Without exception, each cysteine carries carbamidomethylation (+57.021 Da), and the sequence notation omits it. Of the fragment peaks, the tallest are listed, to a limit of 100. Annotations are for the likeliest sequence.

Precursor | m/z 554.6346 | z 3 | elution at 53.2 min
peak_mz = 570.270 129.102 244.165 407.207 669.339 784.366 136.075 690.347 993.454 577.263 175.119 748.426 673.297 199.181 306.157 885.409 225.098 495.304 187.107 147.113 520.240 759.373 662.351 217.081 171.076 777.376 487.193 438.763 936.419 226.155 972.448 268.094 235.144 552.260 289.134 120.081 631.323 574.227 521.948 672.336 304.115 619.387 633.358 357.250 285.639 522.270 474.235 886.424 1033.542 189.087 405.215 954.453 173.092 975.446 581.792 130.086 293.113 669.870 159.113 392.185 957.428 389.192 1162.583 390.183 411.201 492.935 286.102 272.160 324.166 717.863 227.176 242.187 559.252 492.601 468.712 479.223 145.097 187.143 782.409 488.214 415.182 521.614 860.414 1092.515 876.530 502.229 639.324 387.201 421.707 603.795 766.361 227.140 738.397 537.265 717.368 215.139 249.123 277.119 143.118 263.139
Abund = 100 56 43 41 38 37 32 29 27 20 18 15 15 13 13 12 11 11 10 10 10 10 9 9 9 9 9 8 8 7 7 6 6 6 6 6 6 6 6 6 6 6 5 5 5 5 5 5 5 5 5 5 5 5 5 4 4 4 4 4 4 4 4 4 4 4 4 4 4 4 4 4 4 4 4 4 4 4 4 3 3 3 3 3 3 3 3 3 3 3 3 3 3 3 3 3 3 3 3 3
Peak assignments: {"129.10": "y1-H2O+", "244.17": "y2+", "136.08": "imm Y", "748.43": "y6+", "673.30": "b6+", "306.16": "b3-H2O+", "495.30": "y8++", "187.11": "b2+", "147.11": "y1+", "487.19": "int. HSFD", "438.76": "y7++", "226.16": "y2-H2O+", "120.08": "imm F", "521.95": "y13+++ isotope", "619.39": "y5+", "357.25": "y3+", "522.27": "b9++", "130.09": "y1-NH3+", "669.87": "y11++", "159.11": "a2+", "392.19": "int. EYV", "411.20": "b4+", "492.94": "y12+++ isotope", "324.17": "b3+", "492.60": "y12+++", "521.61": "y13+++", "876.53": "y7+", "603.80": "b10++", "227.14": "y2-NH3+", "738.40": "y12++"}
Proposed peptides:
1. VSHSFDIKEYVLPK (confidence 99%)
Elemental formula: C78H120N18O22
Calculated mass: 1660.8825 Da
Precursor error: -0.3 ppm
Explained intensity: 33%
Bond coverage: 12 of 13
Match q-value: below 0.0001
Source protein: Alpha-2-macroglobulin (LOC127362918, A0A8P4G962)
Neutral mass: 1660.882 Da
Looks chimeric with: KFEDGLSTDVYTMR (3+, m/z 554.60): y1+ 175.12, b3+ 405.22, y3+ 407.21, b4+ 520.24, y4+ 570.27, b5+ 577.26, y5+ 669.34, b6+ 690.35, b7+ 777.38, y6+ 784.37, y7+ 885.41, y8+ 972.45, b9+ 993.45, b10+ 1092.52

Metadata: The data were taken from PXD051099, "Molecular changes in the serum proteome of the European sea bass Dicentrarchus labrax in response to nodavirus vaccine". Sample from Dicentrarchus labrax. Sample details: material: blood serum. Proteins were subjected to digestion with trypsin. Which instrument? Orbitrap Exploris 480.